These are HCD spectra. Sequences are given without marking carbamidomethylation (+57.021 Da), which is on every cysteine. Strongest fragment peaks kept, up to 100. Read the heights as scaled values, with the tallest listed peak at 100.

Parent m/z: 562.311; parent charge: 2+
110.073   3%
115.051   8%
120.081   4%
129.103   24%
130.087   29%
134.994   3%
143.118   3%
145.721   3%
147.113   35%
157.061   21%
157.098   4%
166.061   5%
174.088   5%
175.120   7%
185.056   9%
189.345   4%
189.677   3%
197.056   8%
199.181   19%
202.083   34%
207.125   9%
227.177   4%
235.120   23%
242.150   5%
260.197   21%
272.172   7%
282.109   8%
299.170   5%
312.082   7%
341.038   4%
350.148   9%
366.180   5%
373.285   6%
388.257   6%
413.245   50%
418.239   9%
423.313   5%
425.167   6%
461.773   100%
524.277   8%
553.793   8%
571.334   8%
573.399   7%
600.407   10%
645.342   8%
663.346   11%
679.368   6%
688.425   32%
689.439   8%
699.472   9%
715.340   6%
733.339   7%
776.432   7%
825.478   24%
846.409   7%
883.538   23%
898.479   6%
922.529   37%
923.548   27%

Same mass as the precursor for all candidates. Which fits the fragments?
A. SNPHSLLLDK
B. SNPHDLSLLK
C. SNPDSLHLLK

Chosen: B (SNPHDLSLLK).

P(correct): 99%
Ions assigned:
y1	147.113
y2	260.197
y3	373.285
y5	573.399
y6	688.425
y7	825.478
y7^2	413.245
y8	922.529
y8^2	461.773
b2	202.083
y1-H2O	129.103
y1-NH3	130.087
b2-NH3	185.056
b3-NH3	282.109
b8-H2O	846.409
a2	174.088
p-NH3^2	553.793
internal-LL-CO	199.181
internal-PH-CO	207.125
internal-LL	227.177
internal-PH	235.120
internal-PHD	350.148
internal-HDL	366.180
internal-PHDLSL	663.346
Imm-H	110.073